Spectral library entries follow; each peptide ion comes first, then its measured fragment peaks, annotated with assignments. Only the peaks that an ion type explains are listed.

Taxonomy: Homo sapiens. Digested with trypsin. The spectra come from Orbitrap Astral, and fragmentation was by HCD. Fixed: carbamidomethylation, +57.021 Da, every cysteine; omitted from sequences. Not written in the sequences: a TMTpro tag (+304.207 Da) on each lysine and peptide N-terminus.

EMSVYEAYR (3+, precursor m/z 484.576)
136.075; 999 [imm(Y)]
158.092; 105 [y1-NH3]
175.118; 367 [y1]
207.113; 74 [internal-AY-CO]
235.106; 71 [internal-AY]
265.117; 133 [internal-YE-CO]
293.112; 115 [internal-YE]
305.214; 76 [whole tag]
321.155; 146 [y2-NH3]
338.180; 97 [y2]
392.192; 51 [y3-NH3]
406.260; 74 [a1]
409.218; 346 [y3]
434.256; 478 [b1]
520.253; 91 [y4-H2O]
537.302; 53 [a2]
538.259; 515 [y4]
565.296; 341 [b2]
624.337; 104 [a3]
634.317; 399 [b3-H2O]
652.329; 573 [b3]
701.323; 986 [y5]
723.400; 103 [a4]
733.383; 89 [b4-H2O]
751.397; 362 [b4]
800.391; 95 [y6]
887.426; 46 [y7]
Chance of being right: 99%

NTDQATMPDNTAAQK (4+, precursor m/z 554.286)
200.102; 123 [internal-QA]
213.086; 294 [internal-PD]
281.679; 261 [y2-NH3++]
327.131; 131 [internal-PDN]
419.255; 274 [b1]
428.179; 179 [internal-PDNT]
451.319; 999 [y1]
520.302; 262 [b2]
562.356; 191 [y2-NH3]
574.813; 165 [y8++]
579.377; 583 [y2]
635.331; 717 [b3]
640.341; 154 [y9++]
650.415; 562 [y3]
721.457; 317 [y4]
763.390; 207 [b4]
822.498; 154 [y5]
834.435; 249 [b5]
935.481; 105 [b6]
Chance of being right: 99%

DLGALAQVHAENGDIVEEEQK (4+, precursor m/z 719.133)
110.071; 126 [imm(H)]
201.122; 75 [internal-DI-CO]
229.117; 92 [internal-DI]
241.082; 156 [internal-EE-H2O]
259.092; 132 [internal-EE]
281.678; 67 [y2-NH3++]
305.215; 67 [whole tag]
451.320; 600 [y1]
562.352; 217 [a3]
579.377; 276 [y2]
590.351; 89 [b3]
605.344; 93 [b9++]
640.873; 137 [b10++]
661.384; 293 [b4]
691.393; 101 [y3-NH3]
705.388; 191 [b11++]
708.423; 142 [y3]
762.405; 77 [b12++]
790.933; 64 [b13++]
837.466; 180 [y4]
839.920; 183 [b14-NH3++]
848.433; 999 [b14++]
904.969; 320 [b15++]
905.475; 419 [b15++ 13C]
954.503; 97 [b16++]
966.505; 88 [y5]
973.564; 133 [b7]
1072.633; 129 [b8]
Chance of being right: 99%

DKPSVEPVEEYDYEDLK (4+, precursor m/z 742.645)
136.075; 372 [imm(Y)]
251.102; 87 [internal-YD-CO]
259.094; 52 [internal-EE]
279.097; 81 [internal-YD]
305.214; 83 [whole tag]
326.170; 59 [internal-VEP]
408.139; 96 [internal-EYD]
426.779; 99 [b2++]
451.319; 387 [y1]
564.404; 229 [y2]
568.353; 182 [b5++]
632.870; 999 [b6++]
679.433; 160 [y3]
681.411; 62 [b7++]
730.936; 135 [b8++]
795.453; 110 [b9++]
808.473; 177 [y4]
859.974; 204 [b10++]
999.016; 146 [b12++]
1264.743; 76 [b6]
Chance of being right: 99%

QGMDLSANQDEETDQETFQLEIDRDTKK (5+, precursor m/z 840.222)
243.109; 140 [internal-NQ]
244.093; 146 [internal-QD]
433.273; 313 [b1]
490.293; 167 [b2]
492.838; 107 [y3++]
621.336; 273 [b3]
628.406; 227 [y5++]
736.361; 999 [b4]
742.461; 100 [y7++]
744.422; 284 [y13+++]
787.110; 190 [y14+++]
825.449; 177 [y15+++]
849.442; 400 [b5]
859.130; 341 [y16+++]
863.517; 151 [y9++]
902.141; 149 [y17+++]
918.466; 150 [b6-H2O]
936.479; 369 [b6]
1001.082; 100 [y11++]
1007.508; 212 [b7]
1051.603; 243 [y12++]
1116.128; 139 [y13++]
1121.556; 148 [b8]
1171.634; 113 [y14-NH3++]
1180.159; 100 [y14++]
Chance of being right: 99%